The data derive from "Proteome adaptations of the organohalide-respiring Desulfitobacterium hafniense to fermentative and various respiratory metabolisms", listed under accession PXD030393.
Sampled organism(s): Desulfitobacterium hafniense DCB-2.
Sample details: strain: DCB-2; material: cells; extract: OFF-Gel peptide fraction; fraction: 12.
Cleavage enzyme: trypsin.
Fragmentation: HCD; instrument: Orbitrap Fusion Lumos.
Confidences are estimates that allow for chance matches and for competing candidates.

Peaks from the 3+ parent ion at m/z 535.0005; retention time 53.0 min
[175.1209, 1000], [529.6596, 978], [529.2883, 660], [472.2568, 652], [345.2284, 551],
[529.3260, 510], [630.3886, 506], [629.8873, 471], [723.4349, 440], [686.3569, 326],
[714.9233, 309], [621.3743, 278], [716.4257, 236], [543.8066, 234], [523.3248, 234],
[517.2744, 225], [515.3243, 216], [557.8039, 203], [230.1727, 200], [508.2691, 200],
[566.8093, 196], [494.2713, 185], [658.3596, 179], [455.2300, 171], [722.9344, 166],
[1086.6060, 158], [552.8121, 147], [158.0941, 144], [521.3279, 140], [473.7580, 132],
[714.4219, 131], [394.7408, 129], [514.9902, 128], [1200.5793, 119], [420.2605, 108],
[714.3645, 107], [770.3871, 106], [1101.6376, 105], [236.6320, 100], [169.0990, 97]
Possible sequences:
1. [+229.1629]-SLK[+229.1629]RAEDVAR - 60%
Marked peaks: 175.1209 [y1], 345.2284 [y3], 629.8873 [b7(2+)], 714.9233 [b9(2+)], 158.0941 [y1-NH3], 621.3743 [b7-NH3(2+)], 529.3260 [precursor-NH3(3+)], 630.3886 [b7(2+)+i]